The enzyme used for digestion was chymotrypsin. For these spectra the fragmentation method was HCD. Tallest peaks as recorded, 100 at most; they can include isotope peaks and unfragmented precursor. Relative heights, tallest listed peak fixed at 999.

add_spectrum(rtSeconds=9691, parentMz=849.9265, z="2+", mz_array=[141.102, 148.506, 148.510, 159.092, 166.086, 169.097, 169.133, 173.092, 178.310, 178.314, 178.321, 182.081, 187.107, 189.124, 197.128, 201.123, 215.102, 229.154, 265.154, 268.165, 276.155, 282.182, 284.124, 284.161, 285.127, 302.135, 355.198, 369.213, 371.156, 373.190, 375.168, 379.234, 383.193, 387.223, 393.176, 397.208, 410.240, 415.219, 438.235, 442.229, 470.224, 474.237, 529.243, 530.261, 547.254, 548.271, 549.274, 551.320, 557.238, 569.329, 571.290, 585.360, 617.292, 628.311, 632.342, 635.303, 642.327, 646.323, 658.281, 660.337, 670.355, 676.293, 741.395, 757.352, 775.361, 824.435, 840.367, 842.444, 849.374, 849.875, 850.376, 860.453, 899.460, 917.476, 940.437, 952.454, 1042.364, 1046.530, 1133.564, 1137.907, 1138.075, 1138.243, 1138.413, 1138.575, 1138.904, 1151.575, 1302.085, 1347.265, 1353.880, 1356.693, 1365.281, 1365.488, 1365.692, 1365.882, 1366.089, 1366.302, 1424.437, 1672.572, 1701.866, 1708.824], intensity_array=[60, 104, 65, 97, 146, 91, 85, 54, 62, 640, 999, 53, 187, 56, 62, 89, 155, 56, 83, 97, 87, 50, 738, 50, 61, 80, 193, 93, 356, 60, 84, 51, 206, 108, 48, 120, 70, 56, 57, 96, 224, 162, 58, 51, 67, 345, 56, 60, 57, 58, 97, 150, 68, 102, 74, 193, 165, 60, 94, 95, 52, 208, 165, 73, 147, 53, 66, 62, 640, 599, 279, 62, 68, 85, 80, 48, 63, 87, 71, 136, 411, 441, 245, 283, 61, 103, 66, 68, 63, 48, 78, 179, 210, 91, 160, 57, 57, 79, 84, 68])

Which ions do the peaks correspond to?
166.086 y1+, 173.092 b2+, 265.154 y2+, 268.165 b3-H2O+, 369.213 b4-H2O+, 387.223 b4+, 529.243 b5-H2O+, 530.261 y5-H2O+, 547.254 b5+, 548.271 y5+, 549.274 y5+ 13C, 617.292 y6-H2O+, 632.342 a6+, 635.303 y6+, 642.327 b6-H2O+, 660.337 b6+, 741.395 b7-H2O+, 842.444 b8-H2O+, 860.453 b8+, 899.460 b9-H2O+, 917.476 b9+, 940.437 y9+, 1046.530 b10-H2O+, 1133.564 b11-H2O+, 1151.575 b11+

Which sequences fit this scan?
  ATITC[+57.0215]LVTGFSPADVF [very strong]

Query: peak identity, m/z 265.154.
Ion y2+ is the peak at m/z 265.154: the last 2 residues (VF), charge 1+.

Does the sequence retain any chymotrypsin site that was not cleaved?
Count: 2. Location: after L6 and F10.